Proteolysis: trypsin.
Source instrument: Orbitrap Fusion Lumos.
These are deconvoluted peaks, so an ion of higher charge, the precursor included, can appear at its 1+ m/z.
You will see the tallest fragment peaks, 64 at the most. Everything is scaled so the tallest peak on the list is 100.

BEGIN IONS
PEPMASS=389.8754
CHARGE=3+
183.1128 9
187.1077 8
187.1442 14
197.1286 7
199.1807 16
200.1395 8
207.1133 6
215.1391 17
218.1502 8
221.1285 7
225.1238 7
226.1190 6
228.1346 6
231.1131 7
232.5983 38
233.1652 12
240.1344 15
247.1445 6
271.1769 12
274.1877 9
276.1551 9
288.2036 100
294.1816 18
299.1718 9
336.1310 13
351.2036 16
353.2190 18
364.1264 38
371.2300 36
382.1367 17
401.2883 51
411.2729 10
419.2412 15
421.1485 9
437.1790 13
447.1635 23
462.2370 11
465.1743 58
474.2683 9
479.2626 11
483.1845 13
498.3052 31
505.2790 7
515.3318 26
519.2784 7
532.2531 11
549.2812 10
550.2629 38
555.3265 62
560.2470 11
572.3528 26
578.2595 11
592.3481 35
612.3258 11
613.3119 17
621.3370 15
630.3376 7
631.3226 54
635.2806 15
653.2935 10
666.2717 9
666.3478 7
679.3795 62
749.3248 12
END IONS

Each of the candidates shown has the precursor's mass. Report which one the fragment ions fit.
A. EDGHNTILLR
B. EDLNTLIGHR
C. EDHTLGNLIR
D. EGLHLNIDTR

Final answer: C, EDHTLGNLIR. Totals of matched b and y ions: 2 for A, 0 for B, 7 for C and 0 for D.

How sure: 0.99
Identified fragments:
y2 288.2036
y5-NH3 555.3265
b4-H2O 465.1743
y3 401.2883
b3-H2O 364.1264
y4-NH3 498.3052
y5 572.3528
y4 515.3318
b3 382.1367
b6-H2O 635.2806
b4 483.1845
b7-H2O 749.3248
y2-NH3 271.1769
b5-H2O 578.2595
b6 653.2935